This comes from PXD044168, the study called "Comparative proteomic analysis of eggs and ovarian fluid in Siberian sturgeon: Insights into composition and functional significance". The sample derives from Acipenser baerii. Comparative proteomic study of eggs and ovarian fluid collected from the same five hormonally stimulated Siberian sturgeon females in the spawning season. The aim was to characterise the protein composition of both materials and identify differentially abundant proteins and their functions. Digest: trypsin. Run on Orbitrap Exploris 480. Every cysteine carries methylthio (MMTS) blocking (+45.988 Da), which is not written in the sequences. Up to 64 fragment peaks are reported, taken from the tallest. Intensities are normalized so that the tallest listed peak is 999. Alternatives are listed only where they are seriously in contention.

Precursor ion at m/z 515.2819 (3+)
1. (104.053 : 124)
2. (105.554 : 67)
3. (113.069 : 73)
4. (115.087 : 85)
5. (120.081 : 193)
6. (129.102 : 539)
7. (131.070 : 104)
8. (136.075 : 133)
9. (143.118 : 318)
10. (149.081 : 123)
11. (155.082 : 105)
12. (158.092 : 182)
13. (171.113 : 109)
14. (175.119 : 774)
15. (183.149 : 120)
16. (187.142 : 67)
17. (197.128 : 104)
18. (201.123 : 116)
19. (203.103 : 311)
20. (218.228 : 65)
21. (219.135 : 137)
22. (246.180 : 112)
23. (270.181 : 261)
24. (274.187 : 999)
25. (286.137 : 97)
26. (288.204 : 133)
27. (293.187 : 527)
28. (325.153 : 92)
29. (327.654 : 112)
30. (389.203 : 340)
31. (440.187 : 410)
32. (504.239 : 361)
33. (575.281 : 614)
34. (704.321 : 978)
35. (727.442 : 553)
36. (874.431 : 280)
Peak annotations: {"175.119": "y1", "274.187": "y2", "504.239": "y4", "575.281": "y5", "704.321": "y6", "874.431": "y8", "727.442": "b7", "158.092": "y1-NH3", "143.118": "int GI-CO", "171.113": "int GI", "270.181": "int VGI"}
Best candidate: KILESVGIEADDVR
Est. probability: 99%
Other candidates: none found
Modifications: none | Elemental formula: C66H114N18O24 | Calculated mass: 1542.8253 Da | Backbone bonds with an ion: 7 of 13 | Measured neutral mass: 1542.824 Da